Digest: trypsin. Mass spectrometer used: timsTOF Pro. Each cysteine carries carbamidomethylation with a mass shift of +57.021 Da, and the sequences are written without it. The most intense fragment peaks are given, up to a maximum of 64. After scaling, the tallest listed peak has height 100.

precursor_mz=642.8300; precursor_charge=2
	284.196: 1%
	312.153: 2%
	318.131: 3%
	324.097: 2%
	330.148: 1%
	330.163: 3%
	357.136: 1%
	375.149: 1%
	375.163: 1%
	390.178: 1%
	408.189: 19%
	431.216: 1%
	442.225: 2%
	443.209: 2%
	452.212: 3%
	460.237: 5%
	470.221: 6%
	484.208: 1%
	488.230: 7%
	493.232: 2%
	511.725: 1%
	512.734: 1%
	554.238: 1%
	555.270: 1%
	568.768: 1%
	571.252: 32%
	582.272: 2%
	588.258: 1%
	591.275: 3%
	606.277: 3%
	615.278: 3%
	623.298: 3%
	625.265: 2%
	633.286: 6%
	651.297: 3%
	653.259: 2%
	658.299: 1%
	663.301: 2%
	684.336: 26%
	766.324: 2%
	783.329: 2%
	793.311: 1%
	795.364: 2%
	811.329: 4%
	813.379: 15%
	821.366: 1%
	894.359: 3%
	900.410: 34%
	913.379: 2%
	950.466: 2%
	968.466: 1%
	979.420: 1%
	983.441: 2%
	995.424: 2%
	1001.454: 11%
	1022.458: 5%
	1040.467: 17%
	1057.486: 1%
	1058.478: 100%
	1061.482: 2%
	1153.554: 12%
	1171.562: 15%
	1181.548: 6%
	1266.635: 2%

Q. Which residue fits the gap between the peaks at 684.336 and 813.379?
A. It works out to 129.043, which fits glutamate (E) (residue mass 129.043).

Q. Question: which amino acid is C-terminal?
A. Lysine [K].

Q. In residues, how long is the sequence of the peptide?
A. It contains 11 residues.

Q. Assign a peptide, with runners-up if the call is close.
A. LIGTSELYCTK - confident, 99%

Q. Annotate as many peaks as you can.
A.
284.196	b3
312.153	internal SEL-H2O
330.163	internal SEL
375.149	internal GTSE
390.178	y3-H2O
408.189	y3
571.252	y4
684.336	y5
795.364	y6-H2O
813.379	y6
900.410	y7
983.441	y8-H2O
1001.454	y8
1040.467	y9-H2O
1058.478	y9
1153.554	y10-H2O
1171.562	y10